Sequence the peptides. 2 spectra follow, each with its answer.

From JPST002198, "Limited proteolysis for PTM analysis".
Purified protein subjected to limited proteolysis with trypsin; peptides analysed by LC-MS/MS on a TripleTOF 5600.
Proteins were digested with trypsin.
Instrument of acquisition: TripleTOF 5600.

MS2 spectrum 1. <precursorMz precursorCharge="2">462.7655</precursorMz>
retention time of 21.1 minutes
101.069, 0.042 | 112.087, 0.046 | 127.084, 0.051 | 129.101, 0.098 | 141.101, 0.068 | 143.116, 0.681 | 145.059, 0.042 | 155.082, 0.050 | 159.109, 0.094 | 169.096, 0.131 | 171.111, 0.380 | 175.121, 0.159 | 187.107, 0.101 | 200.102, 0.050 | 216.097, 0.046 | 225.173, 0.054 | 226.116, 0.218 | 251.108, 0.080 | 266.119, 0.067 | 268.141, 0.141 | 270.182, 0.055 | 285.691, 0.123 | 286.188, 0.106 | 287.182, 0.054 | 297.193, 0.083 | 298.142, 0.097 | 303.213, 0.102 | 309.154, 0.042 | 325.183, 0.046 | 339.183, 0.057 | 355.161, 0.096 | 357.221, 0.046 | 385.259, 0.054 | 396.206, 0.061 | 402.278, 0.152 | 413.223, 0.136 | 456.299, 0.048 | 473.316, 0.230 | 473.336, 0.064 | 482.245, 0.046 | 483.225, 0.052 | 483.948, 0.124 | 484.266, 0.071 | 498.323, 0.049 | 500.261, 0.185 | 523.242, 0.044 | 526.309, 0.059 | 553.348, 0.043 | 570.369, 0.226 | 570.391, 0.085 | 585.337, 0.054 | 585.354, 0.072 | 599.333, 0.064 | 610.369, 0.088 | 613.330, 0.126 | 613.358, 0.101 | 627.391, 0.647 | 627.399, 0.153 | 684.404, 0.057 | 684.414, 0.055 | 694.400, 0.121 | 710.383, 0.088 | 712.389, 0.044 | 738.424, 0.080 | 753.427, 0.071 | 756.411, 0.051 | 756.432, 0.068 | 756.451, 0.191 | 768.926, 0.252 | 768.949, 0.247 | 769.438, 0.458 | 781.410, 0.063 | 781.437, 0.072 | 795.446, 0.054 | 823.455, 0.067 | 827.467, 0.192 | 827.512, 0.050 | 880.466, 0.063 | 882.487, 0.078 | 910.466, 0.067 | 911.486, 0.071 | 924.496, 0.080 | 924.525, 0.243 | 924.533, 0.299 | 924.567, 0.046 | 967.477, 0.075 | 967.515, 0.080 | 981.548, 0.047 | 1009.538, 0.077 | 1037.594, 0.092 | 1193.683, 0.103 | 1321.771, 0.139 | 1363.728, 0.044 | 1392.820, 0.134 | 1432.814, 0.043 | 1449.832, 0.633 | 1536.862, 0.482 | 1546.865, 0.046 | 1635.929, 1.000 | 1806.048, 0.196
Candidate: PAEGPAVKR
Assignment confidence: firm, 99%
Precursor error: -2.6 ppm
Explained intensity: 26%
Organism: Mycobacterium tuberculosis
Annotated peaks: y(1) (175.121) | y(2) (303.213) | y(3) (402.278) | y(4) (473.316) | y(5) (570.369) | y(5)++ (285.691) | y(6) (627.391) | y(7) (756.432) | y(8) (827.467) | b(2) (169.096) | b(3) (298.142) | b(4) (355.161) | b(6) (523.242) | y(2)-NH3 (286.188) | y(3)-NH3 (385.259) | y(4)-NH3 (456.299) | y(5)-NH3 (553.348) | y(6)-NH3 (610.369) | y(7)-H2O (738.424) | a(2) (141.101) | precursor (924.525) | internal GPA (226.116) | internal GPAV (325.183) | Imm-R-NH3 (112.087)

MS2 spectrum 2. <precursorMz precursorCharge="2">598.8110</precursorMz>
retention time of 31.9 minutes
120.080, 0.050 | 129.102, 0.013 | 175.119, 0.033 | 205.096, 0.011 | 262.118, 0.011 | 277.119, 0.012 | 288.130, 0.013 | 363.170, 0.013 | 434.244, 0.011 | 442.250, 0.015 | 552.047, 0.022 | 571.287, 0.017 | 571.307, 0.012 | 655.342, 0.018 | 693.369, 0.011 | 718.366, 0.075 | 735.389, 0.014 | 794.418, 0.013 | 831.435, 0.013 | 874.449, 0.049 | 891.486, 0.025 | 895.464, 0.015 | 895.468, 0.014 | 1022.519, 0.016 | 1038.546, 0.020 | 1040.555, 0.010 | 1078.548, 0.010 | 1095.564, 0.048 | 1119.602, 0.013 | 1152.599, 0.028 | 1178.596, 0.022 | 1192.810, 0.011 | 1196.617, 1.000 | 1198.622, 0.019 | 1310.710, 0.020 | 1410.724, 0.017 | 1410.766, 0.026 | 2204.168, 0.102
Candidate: TGFGVFEQRR
Assignment confidence: firm, 99%
Precursor error: -2.0 ppm
Explained intensity: 77%
Annotated peaks: y(1) (175.119) | y(5) (735.389) | y(7) (891.486) | y(8) (1038.546) | y(9) (1095.564) | b(4) (363.170) | b(9) (1022.519) | y(3)-NH3 (442.250) | y(4)-NH3 (571.287) | y(5)-NH3 (718.366) | y(7)-NH3 (874.449) | y(9)-NH3 (1078.548) | b(3)-H2O (288.130) | precursor (1196.617) | internal GFG (262.118) | Imm-F (120.080)